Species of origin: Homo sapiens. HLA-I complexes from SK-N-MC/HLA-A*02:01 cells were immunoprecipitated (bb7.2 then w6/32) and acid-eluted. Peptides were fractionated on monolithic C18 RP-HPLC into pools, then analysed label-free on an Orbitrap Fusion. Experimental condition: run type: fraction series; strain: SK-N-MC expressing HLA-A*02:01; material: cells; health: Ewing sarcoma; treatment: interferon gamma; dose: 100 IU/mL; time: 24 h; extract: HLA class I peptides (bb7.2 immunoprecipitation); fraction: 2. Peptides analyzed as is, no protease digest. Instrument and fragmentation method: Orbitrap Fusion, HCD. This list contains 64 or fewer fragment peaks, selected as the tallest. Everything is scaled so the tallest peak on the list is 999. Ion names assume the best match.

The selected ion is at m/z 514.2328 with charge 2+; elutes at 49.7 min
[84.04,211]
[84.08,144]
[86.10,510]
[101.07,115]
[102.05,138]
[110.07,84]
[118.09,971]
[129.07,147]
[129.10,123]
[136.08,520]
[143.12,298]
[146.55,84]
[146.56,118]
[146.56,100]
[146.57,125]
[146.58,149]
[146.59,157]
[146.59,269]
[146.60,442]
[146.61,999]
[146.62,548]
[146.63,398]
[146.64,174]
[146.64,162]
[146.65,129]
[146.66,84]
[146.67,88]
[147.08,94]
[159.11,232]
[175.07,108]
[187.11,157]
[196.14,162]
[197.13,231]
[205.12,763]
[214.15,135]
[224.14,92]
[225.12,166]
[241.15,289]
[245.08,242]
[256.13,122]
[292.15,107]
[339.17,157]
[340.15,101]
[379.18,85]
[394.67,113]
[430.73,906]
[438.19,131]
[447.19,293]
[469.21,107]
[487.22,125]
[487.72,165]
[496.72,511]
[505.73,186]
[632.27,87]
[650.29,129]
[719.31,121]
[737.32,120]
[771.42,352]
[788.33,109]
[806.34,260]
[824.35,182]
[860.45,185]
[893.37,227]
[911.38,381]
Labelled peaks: y1 118.09, y2 205.12, y3 292.15, y4 379.18, y2-H2O 187.11, b2-H2O 224.14, b2-NH3 225.12, b3-H2O 339.17, b3-NH3 340.15, a1 101.07, a2 214.15, prec-NH3++ 505.73, immonium E-H2O 84.04, immonium L/I 86.10, immonium E 102.05, immonium Y 136.08
Ranked matches:
1. QLDEYSSSV (high, 99%)
Monoisotopic mass: 1026.4506 Da; Share of listed intensity explained: 29%; Bond coverage: 4 of 8; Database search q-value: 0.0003; Source protein: Long-chain fatty acid transport protein 4 (SLC27A4, Q6P1M0); Location: 106-114; Neutral mass: 1026.451 Da; Order not shown by the fragments: Q1-Y5